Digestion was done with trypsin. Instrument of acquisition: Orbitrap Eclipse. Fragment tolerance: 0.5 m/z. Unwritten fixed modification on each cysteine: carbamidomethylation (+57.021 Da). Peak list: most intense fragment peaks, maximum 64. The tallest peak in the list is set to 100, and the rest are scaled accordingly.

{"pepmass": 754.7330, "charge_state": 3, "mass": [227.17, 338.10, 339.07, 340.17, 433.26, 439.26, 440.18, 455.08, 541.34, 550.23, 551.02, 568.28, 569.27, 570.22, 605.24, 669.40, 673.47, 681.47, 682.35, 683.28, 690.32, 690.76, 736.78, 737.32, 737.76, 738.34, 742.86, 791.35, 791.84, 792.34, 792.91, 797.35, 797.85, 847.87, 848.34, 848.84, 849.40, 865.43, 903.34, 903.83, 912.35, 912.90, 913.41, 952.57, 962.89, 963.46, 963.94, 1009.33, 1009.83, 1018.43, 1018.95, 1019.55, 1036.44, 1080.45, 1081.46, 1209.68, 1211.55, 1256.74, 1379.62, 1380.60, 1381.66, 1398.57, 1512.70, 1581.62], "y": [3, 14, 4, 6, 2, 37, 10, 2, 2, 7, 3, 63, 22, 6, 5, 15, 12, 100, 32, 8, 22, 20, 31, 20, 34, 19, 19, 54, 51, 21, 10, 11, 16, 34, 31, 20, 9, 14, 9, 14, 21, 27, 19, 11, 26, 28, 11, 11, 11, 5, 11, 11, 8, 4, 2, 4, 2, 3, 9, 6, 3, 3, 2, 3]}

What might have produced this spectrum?
LILVETPDAQETSLALETYR
Match probability: 0.99

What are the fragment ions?
b2+	227.17
y2+	338.10
b3+	340.17
y3+	439.26
y3+ 13C	440.18
y4-H2O+	550.23
y4+	568.28
y4+ 13C	569.27
b11++	605.24
b6+	669.40
y5+	681.47
y5+ 13C	682.35
b13-H2O++	690.32
b15++	791.35
y14++	797.85
y15++ or b16++	847.87
y7+	865.43
y16-H2O++ or b17-H2O++	903.34
y16++ or b17++	912.35
b9+ or y8+	952.57
b18++	963.46
y18++	1018.95
y9-NH3+	1036.44
b10+	1080.45
b10+ 13C	1081.46
b11+	1209.68
b13-H2O+	1379.62
b13-H2O+ 13C	1380.60